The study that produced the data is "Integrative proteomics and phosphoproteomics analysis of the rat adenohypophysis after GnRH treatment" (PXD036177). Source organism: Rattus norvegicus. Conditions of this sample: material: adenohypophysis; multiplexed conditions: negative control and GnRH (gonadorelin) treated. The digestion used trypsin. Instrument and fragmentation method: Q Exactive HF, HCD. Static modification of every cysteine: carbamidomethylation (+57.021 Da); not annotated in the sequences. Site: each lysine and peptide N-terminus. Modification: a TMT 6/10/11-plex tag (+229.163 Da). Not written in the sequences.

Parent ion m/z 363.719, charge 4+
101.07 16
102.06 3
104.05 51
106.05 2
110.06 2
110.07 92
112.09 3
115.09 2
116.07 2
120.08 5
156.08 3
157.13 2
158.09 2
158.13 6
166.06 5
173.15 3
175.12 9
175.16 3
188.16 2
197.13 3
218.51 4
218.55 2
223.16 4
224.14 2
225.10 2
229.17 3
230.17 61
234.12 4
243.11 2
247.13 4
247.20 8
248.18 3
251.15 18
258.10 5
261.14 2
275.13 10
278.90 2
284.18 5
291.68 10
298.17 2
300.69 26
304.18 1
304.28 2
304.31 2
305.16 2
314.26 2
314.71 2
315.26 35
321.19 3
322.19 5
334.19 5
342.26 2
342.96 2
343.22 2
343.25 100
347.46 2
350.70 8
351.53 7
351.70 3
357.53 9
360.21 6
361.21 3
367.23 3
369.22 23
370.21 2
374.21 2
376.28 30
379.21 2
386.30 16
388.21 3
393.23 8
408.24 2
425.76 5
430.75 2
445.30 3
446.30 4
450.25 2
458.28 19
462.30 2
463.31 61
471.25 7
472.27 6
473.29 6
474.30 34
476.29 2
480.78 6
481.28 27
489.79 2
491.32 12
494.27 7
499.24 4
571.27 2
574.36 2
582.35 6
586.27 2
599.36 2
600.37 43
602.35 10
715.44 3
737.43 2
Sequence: LLQMHSHK (45%) or LLQMHHSK (25%) or something else (30%)
Two adjacent residues could be the other way round.
Annotated peaks for the leading candidate:
mz,ion
376.28,y(1)
600.37,y(3)
300.69,y(3)^2
737.43,y(4)
369.22,y(4)^2
343.25,b(1)
715.44,b(4)
582.35,y(3)-H2O
291.68,y(3)-H2O^2
360.21,y(4)-H2O^2
315.26,a(1)
225.10,HS internal
101.07,imm(Q)
104.05,imm(M)
110.07,imm(H)
230.17,tag ion